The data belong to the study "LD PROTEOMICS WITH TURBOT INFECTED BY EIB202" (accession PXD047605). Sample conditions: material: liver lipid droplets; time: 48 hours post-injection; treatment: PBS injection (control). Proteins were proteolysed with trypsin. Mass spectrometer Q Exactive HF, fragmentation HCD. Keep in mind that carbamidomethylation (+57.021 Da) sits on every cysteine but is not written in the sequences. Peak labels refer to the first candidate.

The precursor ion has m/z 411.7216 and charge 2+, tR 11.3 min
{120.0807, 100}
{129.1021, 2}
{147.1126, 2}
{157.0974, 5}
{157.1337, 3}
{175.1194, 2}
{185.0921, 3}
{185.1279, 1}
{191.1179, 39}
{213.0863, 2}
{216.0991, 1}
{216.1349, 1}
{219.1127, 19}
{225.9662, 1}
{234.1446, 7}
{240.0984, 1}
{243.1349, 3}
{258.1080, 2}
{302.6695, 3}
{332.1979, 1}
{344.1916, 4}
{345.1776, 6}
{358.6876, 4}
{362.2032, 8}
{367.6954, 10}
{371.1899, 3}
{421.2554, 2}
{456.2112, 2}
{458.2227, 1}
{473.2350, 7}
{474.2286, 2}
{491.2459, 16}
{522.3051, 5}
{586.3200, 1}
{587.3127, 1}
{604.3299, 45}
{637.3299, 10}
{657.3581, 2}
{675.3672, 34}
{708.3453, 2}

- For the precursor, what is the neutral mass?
  Computed: 821.429 Da. Method: (m/z − 1.00728) × 2.

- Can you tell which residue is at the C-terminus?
  Lysine, written K.

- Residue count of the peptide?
  7 residues.

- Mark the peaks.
  147.1126  y1
234.1446  y2
362.2032  y3
491.2459  y4
604.3299  y5
302.6695  y5++
675.3672  y6
219.1127  b2
332.1979  b3
129.1021  y1-H2O
216.1349  y2-H2O
344.1916  y3-H2O
345.1776  y3-NH3
473.2350  y4-H2O
586.3200  y5-H2O
657.3581  y6-H2O
191.1179  a2
157.1337  int(AI-CO)
185.1279  int(AI)
216.0991  int(QS)
240.0984  int(EQ-H2O)
243.1349  int(IE)
258.1080  int(EQ)
371.1899  int(IEQ)
458.2227  int(IEQS)
120.0807  imm(F)

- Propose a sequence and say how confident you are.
  FAIEQSK
Confidence: secure

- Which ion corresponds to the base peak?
  The annotation at m/z 120.0807 is imm(F), which stands for the immonium ion of phenylalanine.

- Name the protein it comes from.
  Uncharacterized protein (F2P81_025587, A0A6A4RT24), residues 445 to 451 (shared; other genes: 3).